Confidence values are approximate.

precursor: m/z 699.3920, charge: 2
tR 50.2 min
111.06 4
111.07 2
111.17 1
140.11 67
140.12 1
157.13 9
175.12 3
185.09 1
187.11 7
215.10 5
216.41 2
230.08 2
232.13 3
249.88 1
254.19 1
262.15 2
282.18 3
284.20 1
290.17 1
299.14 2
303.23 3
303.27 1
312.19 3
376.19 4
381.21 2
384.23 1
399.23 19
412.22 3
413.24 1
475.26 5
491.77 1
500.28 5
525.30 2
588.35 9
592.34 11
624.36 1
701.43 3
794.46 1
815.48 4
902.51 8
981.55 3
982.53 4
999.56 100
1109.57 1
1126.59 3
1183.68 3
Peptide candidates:
  DVK[Propionyl]PSNILVNSR, probable
Mods: propionylation on K3 | Formula: C60H104N18O20 | Precursor mass error: +1.4 ppm | Matched intensity: 66% | Cleavages seen: 10 of 11 | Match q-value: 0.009 | Residues whose order the peaks leave open: D1-V2
Labelled peaks:
175.12: y(1)
185.09: internal PS
187.11: a(2)
215.10: b(2)
254.19: internal K[Propionyl]P-28
262.15: y(2)
282.18: internal K[Propionyl]P
284.20: internal VK[Propionyl]
299.14: internal PSN
376.19: y(3)
381.21: b(3)-18
399.23: b(3)
412.22: internal PSNI
475.26: y(4)
491.77: y(9)-17^2
500.28: y(9)^2
525.30: internal PSNIL
588.35: y(5)
592.34: y(10)^2
701.43: y(6)
815.48: y(7)
902.51: y(8)
981.55: y(9)-18
982.53: y(9)-17
999.56: y(9)
1183.68: y(10)

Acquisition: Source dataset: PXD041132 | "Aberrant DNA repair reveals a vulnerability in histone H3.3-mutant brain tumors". organism=Homo sapiens. Experimental condition: strain: U2OS; material: cells (histone gel bands from total extract). Digestion of the proteins employed trypsin. Instrument: Q Exactive HF (fragmentation by HCD).